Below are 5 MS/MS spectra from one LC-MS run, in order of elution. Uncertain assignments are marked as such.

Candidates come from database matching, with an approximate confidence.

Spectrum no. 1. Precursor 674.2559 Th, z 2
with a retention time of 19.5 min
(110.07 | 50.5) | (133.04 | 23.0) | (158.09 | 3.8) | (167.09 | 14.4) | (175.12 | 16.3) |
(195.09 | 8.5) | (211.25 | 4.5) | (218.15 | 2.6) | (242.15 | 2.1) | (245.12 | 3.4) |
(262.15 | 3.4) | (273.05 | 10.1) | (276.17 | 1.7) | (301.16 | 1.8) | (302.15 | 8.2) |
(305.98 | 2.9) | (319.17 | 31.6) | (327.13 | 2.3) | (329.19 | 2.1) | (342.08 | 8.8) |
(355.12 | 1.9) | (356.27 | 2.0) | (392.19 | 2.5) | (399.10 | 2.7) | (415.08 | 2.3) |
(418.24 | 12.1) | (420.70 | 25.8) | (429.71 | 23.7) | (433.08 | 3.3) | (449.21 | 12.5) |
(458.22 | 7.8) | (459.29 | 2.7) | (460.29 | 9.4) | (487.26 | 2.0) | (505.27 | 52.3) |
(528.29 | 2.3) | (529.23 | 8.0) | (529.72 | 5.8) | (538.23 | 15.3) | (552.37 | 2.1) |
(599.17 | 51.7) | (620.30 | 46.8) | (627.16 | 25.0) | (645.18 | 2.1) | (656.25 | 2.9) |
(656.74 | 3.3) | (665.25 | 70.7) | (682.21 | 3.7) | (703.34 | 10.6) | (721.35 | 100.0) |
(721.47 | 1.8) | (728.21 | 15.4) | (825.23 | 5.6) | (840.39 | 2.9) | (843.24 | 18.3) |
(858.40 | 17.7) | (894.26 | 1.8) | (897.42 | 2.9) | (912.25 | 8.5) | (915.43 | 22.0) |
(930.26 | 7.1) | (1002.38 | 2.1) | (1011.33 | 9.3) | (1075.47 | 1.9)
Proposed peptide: C[Pyro-carbamidomethyl]EC[Carbamidomethyl]GHTDSVGSR, moderate
Ion assignments:
(110.07 | 50.5) "imm. H" | (133.04 | 23.0) "imm. C(cam)" | (158.09 | 3.8) "y1-NH3" | (167.09 | 14.4) "GH-CO internal" | (175.12 | 16.3) "y1" |
(195.09 | 8.5) "GH internal" | (211.25 | 4.5) "n/a" | (218.15 | 2.6) "n/a" | (242.15 | 2.1) "n/a" | (245.12 | 3.4) "y2-NH3" |
(262.15 | 3.4) "y2" | (273.05 | 10.1) "b2" | (276.17 | 1.7) "n/a" | (301.16 | 1.8) "y3-H2O" | (302.15 | 8.2) "y3-NH3" |
(305.98 | 2.9) "n/a" | (319.17 | 31.6) "y3" | (327.13 | 2.3) "n/a" | (329.19 | 2.1) "n/a" | (342.08 | 8.8) "n/a" |
(355.12 | 1.9) "C[Carbamidomethyl]GH internal" | (356.27 | 2.0) "n/a" | (392.19 | 2.5) "n/a" | (399.10 | 2.7) "n/a" | (415.08 | 2.3) "b3-H2O" |
(418.24 | 12.1) "y4" | (420.70 | 25.8) "y8-H2O^2" | (429.71 | 23.7) "y8^2" | (433.08 | 3.3) "b3" | (449.21 | 12.5) "y9-H2O^2" |
(458.22 | 7.8) "y9^2" | (459.29 | 2.7) "n/a" | (460.29 | 9.4) "n/a" | (487.26 | 2.0) "y5-H2O" | (505.27 | 52.3) "y5" |
(528.29 | 2.3) "n/a" | (529.23 | 8.0) "y10-H2O^2" | (529.72 | 5.8) "y10-NH3^2" | (538.23 | 15.3) "y10^2" | (552.37 | 2.1) "n/a" |
(599.17 | 51.7) "a5" | (620.30 | 46.8) "y6" | (627.16 | 25.0) "b5" | (645.18 | 2.1) "n/a" | (656.25 | 2.9) "n/a" |
(656.74 | 3.3) "n/a" | (665.25 | 70.7) "prec-H2O^2" | (682.21 | 3.7) "n/a" | (703.34 | 10.6) "y7-H2O" | (721.35 | 100.0) "y7" |
(721.47 | 1.8) "n/a" | (728.21 | 15.4) "b6" | (825.23 | 5.6) "b7-H2O" | (840.39 | 2.9) "y8-H2O" | (843.24 | 18.3) "b7" |
(858.40 | 17.7) "y8" | (894.26 | 1.8) "n/a" | (897.42 | 2.9) "y9-H2O" | (912.25 | 8.5) "b8-H2O" | (915.43 | 22.0) "y9" |
(930.26 | 7.1) "b8" | (1002.38 | 2.1) "n/a" | (1011.33 | 9.3) "b9-H2O" | (1075.47 | 1.9) "y10"

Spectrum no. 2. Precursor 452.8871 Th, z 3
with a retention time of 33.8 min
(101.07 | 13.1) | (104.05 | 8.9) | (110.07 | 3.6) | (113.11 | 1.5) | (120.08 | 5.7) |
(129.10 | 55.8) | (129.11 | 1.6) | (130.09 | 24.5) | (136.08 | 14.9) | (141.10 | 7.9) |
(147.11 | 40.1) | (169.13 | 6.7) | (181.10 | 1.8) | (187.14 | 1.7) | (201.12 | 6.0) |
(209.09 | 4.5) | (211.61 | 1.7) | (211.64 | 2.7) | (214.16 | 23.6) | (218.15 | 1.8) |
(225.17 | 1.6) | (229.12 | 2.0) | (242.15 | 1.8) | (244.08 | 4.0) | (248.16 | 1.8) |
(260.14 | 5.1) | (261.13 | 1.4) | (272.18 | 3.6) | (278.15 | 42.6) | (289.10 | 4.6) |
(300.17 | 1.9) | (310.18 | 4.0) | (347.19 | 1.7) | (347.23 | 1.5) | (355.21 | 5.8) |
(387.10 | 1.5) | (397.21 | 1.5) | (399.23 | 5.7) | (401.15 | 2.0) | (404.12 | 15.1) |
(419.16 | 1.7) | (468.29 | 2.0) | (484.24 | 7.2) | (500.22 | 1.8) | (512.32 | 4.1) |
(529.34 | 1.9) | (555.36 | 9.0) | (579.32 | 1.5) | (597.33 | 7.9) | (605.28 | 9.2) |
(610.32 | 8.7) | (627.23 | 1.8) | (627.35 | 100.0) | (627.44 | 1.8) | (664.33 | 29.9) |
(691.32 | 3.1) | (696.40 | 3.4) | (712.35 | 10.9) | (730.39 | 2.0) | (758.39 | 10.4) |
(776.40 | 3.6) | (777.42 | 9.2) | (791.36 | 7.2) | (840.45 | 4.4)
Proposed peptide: [Carbamyl]-MNDIKDLSSYK, high
Ion assignments:
(101.07 | 13.1) "n/a" | (104.05 | 8.9) "imm. M" | (110.07 | 3.6) "n/a" | (113.11 | 1.5) "n/a" | (120.08 | 5.7) "n/a" |
(129.10 | 55.8) "y1-H2O" | (129.11 | 1.6) "n/a" | (130.09 | 24.5) "y1-NH3" | (136.08 | 14.9) "imm. Y" | (141.10 | 7.9) "n/a" |
(147.11 | 40.1) "y1" | (169.13 | 6.7) "n/a" | (181.10 | 1.8) "n/a" | (187.14 | 1.7) "n/a" | (201.12 | 6.0) "n/a" |
(209.09 | 4.5) "n/a" | (211.61 | 1.7) "n/a" | (211.64 | 2.7) "n/a" | (214.16 | 23.6) "n/a" | (218.15 | 1.8) "n/a" |
(225.17 | 1.6) "n/a" | (229.12 | 2.0) "n/a" | (242.15 | 1.8) "n/a" | (244.08 | 4.0) "n/a" | (248.16 | 1.8) "n/a" |
(260.14 | 5.1) "n/a" | (261.13 | 1.4) "n/a" | (272.18 | 3.6) "n/a" | (278.15 | 42.6) "n/a" | (289.10 | 4.6) "b2" |
(300.17 | 1.9) "n/a" | (310.18 | 4.0) "y2" | (347.19 | 1.7) "n/a" | (347.23 | 1.5) "n/a" | (355.21 | 5.8) "n/a" |
(387.10 | 1.5) "b3-NH3" | (397.21 | 1.5) "y3" | (399.23 | 5.7) "n/a" | (401.15 | 2.0) "n/a" | (404.12 | 15.1) "b3" |
(419.16 | 1.7) "n/a" | (468.29 | 2.0) "n/a" | (484.24 | 7.2) "y4" | (500.22 | 1.8) "n/a" | (512.32 | 4.1) "n/a" |
(529.34 | 1.9) "n/a" | (555.36 | 9.0) "n/a" | (579.32 | 1.5) "n/a" | (597.33 | 7.9) "n/a" | (605.28 | 9.2) "n/a" |
(610.32 | 8.7) "n/a" | (627.23 | 1.8) "n/a" | (627.35 | 100.0) "n/a" | (627.44 | 1.8) "n/a" | (664.33 | 29.9) "n/a" |
(691.32 | 3.1) "n/a" | (696.40 | 3.4) "n/a" | (712.35 | 10.9) "y6" | (730.39 | 2.0) "n/a" | (758.39 | 10.4) "n/a" |
(776.40 | 3.6) "n/a" | (777.42 | 9.2) "n/a" | (791.36 | 7.2) "n/a" | (840.45 | 4.4) "y7"

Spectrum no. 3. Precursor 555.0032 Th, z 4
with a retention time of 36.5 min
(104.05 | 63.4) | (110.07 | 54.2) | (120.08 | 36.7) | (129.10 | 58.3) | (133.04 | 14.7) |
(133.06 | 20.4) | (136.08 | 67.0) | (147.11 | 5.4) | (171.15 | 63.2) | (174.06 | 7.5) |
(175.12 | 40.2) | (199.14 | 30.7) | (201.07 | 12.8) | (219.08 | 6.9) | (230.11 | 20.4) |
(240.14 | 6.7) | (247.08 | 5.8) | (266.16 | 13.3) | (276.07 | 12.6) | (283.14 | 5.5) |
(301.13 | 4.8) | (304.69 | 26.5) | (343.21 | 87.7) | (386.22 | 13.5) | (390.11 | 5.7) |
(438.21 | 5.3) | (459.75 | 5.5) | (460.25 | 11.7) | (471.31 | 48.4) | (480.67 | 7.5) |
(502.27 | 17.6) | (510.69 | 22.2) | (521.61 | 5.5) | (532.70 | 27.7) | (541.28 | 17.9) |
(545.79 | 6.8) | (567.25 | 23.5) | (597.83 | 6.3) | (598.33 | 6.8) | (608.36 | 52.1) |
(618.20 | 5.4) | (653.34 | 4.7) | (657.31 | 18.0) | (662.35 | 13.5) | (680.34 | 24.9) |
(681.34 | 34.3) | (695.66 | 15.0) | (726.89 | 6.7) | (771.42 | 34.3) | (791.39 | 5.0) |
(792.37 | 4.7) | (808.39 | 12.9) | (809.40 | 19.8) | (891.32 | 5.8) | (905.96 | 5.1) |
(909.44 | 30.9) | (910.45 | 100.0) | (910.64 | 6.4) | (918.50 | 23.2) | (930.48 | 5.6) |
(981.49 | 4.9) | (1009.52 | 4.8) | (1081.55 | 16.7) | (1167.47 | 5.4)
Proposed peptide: MDC[Carbamidomethyl]NDEKELYFYHKPAR via the M+1 peak, very high
Ion assignments:
(104.05 | 63.4) "imm. M" | (110.07 | 54.2) "imm. H" | (120.08 | 36.7) "imm. F" | (129.10 | 58.3) "n/a" | (133.04 | 14.7) "imm. C(cam)" |
(133.06 | 20.4) "n/a" | (136.08 | 67.0) "imm. Y" | (147.11 | 5.4) "n/a" | (171.15 | 63.2) "n/a" | (174.06 | 7.5) "n/a" |
(175.12 | 40.2) "y1" | (199.14 | 30.7) "n/a" | (201.07 | 12.8) "n/a" | (219.08 | 6.9) "a2" | (230.11 | 20.4) "n/a" |
(240.14 | 6.7) "n/a" | (247.08 | 5.8) "b2" | (266.16 | 13.3) "HK internal" | (276.07 | 12.6) "DC[Carbamidomethyl] internal" | (283.14 | 5.5) "n/a" |
(301.13 | 4.8) "YH internal" | (304.69 | 26.5) "y5^2" | (343.21 | 87.7) "y3" | (386.22 | 13.5) "y6^2" | (390.11 | 5.7) "DC[Carbamidomethyl]N internal" |
(438.21 | 5.3) "n/a" | (459.75 | 5.5) "y7^2" | (460.25 | 11.7) "y7^2 M+1" | (471.31 | 48.4) "y4" | (480.67 | 7.5) "n/a" |
(502.27 | 17.6) "n/a" | (510.69 | 22.2) "n/a" | (521.61 | 5.5) "n/a" | (532.70 | 27.7) "n/a" | (541.28 | 17.9) "y8^2" |
(545.79 | 6.8) "n/a" | (567.25 | 23.5) "n/a" | (597.83 | 6.3) "y9^2" | (598.33 | 6.8) "y9^2 M+1" | (608.36 | 52.1) "y5" |
(618.20 | 5.4) "n/a" | (653.34 | 4.7) "y10-H2O^2" | (657.31 | 18.0) "y15^3" | (662.35 | 13.5) "y10^2" | (680.34 | 24.9) "n/a" |
(681.34 | 34.3) "n/a" | (695.66 | 15.0) "y16^3" | (726.89 | 6.7) "n/a" | (771.42 | 34.3) "y6" | (791.39 | 5.0) "n/a" |
(792.37 | 4.7) "n/a" | (808.39 | 12.9) "n/a" | (809.40 | 19.8) "n/a" | (891.32 | 5.8) "n/a" | (905.96 | 5.1) "n/a" |
(909.44 | 30.9) "n/a" | (910.45 | 100.0) "n/a" | (910.64 | 6.4) "n/a" | (918.50 | 23.2) "y7" | (930.48 | 5.6) "n/a" |
(981.49 | 4.9) "n/a" | (1009.52 | 4.8) "n/a" | (1081.55 | 16.7) "y8" | (1167.47 | 5.4) "n/a"

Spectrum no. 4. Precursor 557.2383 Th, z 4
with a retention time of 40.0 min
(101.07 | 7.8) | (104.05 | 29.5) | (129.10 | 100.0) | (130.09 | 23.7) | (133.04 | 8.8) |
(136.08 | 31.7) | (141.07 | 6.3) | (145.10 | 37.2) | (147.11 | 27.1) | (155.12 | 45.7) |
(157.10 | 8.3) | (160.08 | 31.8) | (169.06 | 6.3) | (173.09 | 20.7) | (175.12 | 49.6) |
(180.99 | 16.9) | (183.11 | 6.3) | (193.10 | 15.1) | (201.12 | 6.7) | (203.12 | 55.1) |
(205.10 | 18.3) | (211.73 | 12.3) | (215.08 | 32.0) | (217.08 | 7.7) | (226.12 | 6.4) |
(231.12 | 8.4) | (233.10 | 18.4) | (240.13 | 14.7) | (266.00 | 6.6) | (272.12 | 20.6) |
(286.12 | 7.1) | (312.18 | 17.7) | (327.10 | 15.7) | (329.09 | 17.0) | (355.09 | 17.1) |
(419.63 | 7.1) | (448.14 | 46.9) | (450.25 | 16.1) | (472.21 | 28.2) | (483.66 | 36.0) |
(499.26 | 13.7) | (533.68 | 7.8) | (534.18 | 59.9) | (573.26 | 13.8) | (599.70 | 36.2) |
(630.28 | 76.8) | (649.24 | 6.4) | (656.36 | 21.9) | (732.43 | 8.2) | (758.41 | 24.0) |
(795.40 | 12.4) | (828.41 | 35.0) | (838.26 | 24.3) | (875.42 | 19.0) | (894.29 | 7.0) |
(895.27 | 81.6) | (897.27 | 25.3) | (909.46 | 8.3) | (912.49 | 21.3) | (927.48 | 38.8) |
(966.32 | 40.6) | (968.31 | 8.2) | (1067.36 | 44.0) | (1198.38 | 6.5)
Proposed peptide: no peptide assigned

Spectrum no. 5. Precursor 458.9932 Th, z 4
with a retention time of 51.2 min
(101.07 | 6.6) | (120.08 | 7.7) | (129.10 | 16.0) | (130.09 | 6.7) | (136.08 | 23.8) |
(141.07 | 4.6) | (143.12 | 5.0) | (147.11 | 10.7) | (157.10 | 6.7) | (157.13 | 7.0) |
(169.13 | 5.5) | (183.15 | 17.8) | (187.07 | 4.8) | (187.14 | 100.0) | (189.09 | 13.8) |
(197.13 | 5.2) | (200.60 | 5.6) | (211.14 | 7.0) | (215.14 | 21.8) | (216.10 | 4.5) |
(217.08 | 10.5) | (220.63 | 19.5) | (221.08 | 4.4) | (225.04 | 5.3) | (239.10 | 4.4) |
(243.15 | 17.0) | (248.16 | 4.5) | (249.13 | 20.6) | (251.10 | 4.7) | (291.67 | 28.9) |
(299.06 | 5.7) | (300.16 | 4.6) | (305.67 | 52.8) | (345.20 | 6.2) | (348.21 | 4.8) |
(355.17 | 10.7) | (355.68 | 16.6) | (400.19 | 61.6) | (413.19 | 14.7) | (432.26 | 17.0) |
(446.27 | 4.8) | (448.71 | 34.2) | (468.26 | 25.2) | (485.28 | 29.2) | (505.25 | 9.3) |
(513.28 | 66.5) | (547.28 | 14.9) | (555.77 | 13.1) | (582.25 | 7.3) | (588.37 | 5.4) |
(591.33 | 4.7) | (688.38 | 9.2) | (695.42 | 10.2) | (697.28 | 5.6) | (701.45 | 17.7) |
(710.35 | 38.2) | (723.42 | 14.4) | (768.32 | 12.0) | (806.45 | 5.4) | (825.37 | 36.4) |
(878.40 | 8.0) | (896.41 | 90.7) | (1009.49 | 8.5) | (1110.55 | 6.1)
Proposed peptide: [Carbamidomethyl]-GERIPLTIADYDREK, low or GE[Carbamidomethyl]RIPLTIADYDREK, very low
Ion assignments for the leading candidate:
(101.07 | 6.6) "n/a" | (120.08 | 7.7) "n/a" | (129.10 | 16.0) "y1-H2O" | (130.09 | 6.7) "y1-NH3" | (136.08 | 23.8) "imm. Y" |
(141.07 | 4.6) "n/a" | (143.12 | 5.0) "n/a" | (147.11 | 10.7) "y1" | (157.10 | 6.7) "n/a" | (157.13 | 7.0) "n/a" |
(169.13 | 5.5) "n/a" | (183.15 | 17.8) "IP-CO internal" | (187.07 | 4.8) "AD internal" | (187.14 | 100.0) "LT-CO internal" | (189.09 | 13.8) "n/a" |
(197.13 | 5.2) "LT-H2O internal" | (200.60 | 5.6) "b3^2" | (211.14 | 7.0) "IP internal" | (215.14 | 21.8) "LT internal" | (216.10 | 4.5) "a2" |
(217.08 | 10.5) "n/a" | (220.63 | 19.5) "n/a" | (221.08 | 4.4) "n/a" | (225.04 | 5.3) "n/a" | (239.10 | 4.4) "n/a" |
(243.15 | 17.0) "n/a" | (248.16 | 4.5) "n/a" | (249.13 | 20.6) "n/a" | (251.10 | 4.7) "n/a" | (291.67 | 28.9) "n/a" |
(299.06 | 5.7) "n/a" | (300.16 | 4.6) "IAD internal" | (305.67 | 52.8) "b5^2" | (345.20 | 6.2) "n/a" | (348.21 | 4.8) "n/a" |
(355.17 | 10.7) "n/a" | (355.68 | 16.6) "y5^2" | (400.19 | 61.6) "b3" | (413.19 | 14.7) "y6^2" | (432.26 | 17.0) "y3" |
(446.27 | 4.8) "n/a" | (448.71 | 34.2) "y7^2" | (468.26 | 25.2) "n/a" | (485.28 | 29.2) "a4" | (505.25 | 9.3) "y8^2" |
(513.28 | 66.5) "b4" | (547.28 | 14.9) "y4" | (555.77 | 13.1) "y9^2" | (582.25 | 7.3) "n/a" | (588.37 | 5.4) "n/a" |
(591.33 | 4.7) "n/a" | (688.38 | 9.2) "n/a" | (695.42 | 10.2) "a6" | (697.28 | 5.6) "n/a" | (701.45 | 17.7) "n/a" |
(710.35 | 38.2) "y5" | (723.42 | 14.4) "b6" | (768.32 | 12.0) "n/a" | (806.45 | 5.4) "b7-H2O" | (825.37 | 36.4) "y6" |
(878.40 | 8.0) "y7-H2O" | (896.41 | 90.7) "y7" | (1009.49 | 8.5) "n/a" | (1110.55 | 6.1) "y9"

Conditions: Derived from Clostridioides difficile 630. Digestion: trypsin. Fragment spectra were generated by HCD and measured on Q Exactive HF.